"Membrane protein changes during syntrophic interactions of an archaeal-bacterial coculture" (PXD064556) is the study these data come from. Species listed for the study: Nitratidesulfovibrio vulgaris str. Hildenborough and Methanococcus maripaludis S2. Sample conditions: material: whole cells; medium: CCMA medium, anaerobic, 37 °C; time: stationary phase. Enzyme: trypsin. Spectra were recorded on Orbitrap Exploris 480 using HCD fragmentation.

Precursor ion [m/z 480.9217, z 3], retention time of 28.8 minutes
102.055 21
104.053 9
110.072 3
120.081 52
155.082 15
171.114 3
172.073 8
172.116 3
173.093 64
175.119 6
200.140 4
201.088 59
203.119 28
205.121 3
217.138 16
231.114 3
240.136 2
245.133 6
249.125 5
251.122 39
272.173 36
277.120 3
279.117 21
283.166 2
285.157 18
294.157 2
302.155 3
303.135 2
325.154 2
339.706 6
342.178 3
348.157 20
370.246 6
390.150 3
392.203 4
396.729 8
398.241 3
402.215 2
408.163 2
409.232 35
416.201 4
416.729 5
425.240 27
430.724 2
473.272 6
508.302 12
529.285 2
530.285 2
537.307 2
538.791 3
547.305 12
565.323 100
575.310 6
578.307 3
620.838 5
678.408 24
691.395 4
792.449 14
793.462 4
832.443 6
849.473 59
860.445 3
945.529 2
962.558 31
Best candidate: AEFMLGNIGVHPR, probability 0.99
Mass error: +6.2 ppm | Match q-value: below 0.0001 | Protein's organism: Nitratidesulfovibrio vulgaris | Order not fixed by the main ion series: A1-E2
Peak labels:
y5	565.32
a2	173.09
b2	201.09
y8	849.47
immonium F	120.08
int. FM-CO	251.12
y2	272.17
y3	409.23
y9	962.56
y8++	425.24
y6	678.41
immonium E	102.06
int. FM	279.12
b3	348.16
int. LGN	285.16
int. ML-CO	217.14
y7	792.45
y10++	547.31
y4	508.30
immonium M	104.05
y7++	396.73
int. GN	172.07
y6++	339.71
y9-NH3++	473.27
int. ML	245.13
y1	175.12
y8-NH3	832.44
y8-NH3++	416.73
y11++	620.84
int. EF-CO	249.13
y3-NH3	392.20
int. MLGN	416.20
y3++	205.12
int. EF	277.12
immonium H	110.07
int. EFM-H2O	390.15
int. LG	171.11
int. MLG	302.16
int. GNIG	342.18
y10-NH3++	538.79
int. LGNI	398.24
y5++	283.17
int. GVH	294.16
y9-NH3	945.53
int. EFM	408.16